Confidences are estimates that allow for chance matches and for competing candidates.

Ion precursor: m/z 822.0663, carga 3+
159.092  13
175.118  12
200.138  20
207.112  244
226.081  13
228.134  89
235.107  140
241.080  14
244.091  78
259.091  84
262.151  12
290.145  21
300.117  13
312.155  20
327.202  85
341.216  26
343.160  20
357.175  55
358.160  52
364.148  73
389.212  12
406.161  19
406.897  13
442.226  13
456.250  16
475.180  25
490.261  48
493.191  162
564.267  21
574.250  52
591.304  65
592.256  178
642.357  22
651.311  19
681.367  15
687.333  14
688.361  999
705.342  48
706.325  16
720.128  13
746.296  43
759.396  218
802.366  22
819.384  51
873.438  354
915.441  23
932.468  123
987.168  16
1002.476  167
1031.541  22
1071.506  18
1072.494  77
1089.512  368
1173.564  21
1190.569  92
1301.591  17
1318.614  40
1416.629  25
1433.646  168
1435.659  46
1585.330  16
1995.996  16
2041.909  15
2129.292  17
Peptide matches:
1. SFEEVINLVDQTSENAPTTVS(fo)R (probable)
Modifications: formylation on S21; Mass error: +0.2 ppm; From protein: Serine/threonine-protein kinase/endoribonuclease IRE1 (ERN1, O75460); Organism: Homo sapiens; Neutral mass: 2463.177 Da; Stretches of unproven order: S1-F2
Peak identities: 688.361 -> y6 | 1089.512 -> y10 | 873.438 -> y8 | 207.112 -> a2 | 759.396 -> y7 | 592.256 -> b5 | 1433.646 -> y13 | 1002.476 -> y9 | 493.191 -> b4 | 235.107 -> b2 | 932.468 -> b8 | 1190.569 -> y11 | 228.134 -> internal IN | 327.202 -> internal VIN | 259.091 -> internal EE | 244.091 -> internal DQ | 1072.494 -> y10-NH3 | 364.148 -> b3 | 591.304 -> y5 | 574.250 -> b5-H2O | 358.160 -> internal EEV | 819.384 -> b7 | 705.342 -> b6 | 490.261 -> y4 | 1318.614 -> y12 | 341.216 -> internal INL | 475.180 -> b4-H2O | 1416.629 -> y13-NH3 | 915.441 -> b8-NH3 | 802.366 -> b7-NH3 | 1031.541 -> b9 | 564.267 -> a5 | 290.145 -> y2 | 200.138 -> internal IN-CO | 343.160 -> internal VDQ | 406.161 -> internal FEE | 1071.506 -> y10-H2O | 1301.591 -> y12-NH3 | 687.333 -> b6-H2O | 241.080 -> internal EE-H2O | 442.226 -> internal NLVD | 175.118 -> y1 | 389.212 -> y3

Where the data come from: In terms of species, the sample is from Homo sapiens. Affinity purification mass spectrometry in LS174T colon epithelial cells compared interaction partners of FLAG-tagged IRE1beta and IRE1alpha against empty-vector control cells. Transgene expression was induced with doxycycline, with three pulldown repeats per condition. Sample conditions: strain: LS174T; material: colon epithelial cell line. The digestion used trypsin. The instrument used was Q Exactive. Processing: isotope clusters collapsed and converted to charge 1; other peaks left as measured.